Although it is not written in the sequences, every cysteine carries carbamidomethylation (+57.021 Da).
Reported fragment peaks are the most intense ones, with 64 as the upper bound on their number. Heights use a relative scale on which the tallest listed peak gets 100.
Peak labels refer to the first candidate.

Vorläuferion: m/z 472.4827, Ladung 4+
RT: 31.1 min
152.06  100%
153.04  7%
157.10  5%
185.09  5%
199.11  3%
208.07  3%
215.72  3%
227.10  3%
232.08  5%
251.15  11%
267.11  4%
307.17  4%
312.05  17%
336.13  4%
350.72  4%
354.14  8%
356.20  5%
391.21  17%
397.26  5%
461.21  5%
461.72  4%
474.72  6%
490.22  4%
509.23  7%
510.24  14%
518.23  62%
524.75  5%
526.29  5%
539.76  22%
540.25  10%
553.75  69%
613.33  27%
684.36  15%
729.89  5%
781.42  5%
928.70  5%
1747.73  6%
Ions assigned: y3 +HLK 397.26; y4 +E 526.29; y5 +S 613.33; y5++ 307.17; y6 +A 684.36; y7 +P 781.42; y7++ 391.21; b2 +SP 185.09; b8++ 461.21; b10++ +GG 518.23; b11++ +A 553.75; y11-NH3++ 539.76; b10-H2O++ 509.23; a2 157.10; internal PE-CO 199.11; internal PE 227.10; internal HL 251.15; internal EH 267.11; internal SEH 354.14
Peptide call: SPEHNRAEGGAPASEHLK (confidence 0.90)
Calculated mass: 1885.9031 Da | Precursor mass error: -0.7 ppm | Share of listed intensity explained: 58% | Bonds covered: 8 of 17 | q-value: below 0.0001 | Protein: Murein endopeptidase K (SPO3675, Q5LM88) | Taxon: Ruegeria pomeroyi | Measured neutral mass: 1885.902 Da | Order not fixed by the main ion series: S1-P2, E3-E8, H16-K18

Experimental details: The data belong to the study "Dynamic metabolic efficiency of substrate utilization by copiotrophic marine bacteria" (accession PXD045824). Organisms in this study: Alteromonas macleodii and Ruegeria pomeroyi DSS-3. The sample: strain: DSS-3; material: cells; medium: glucose + acetate. The sample was digested using trypsin. The experiment used Orbitrap Fusion as its mass spectrometer.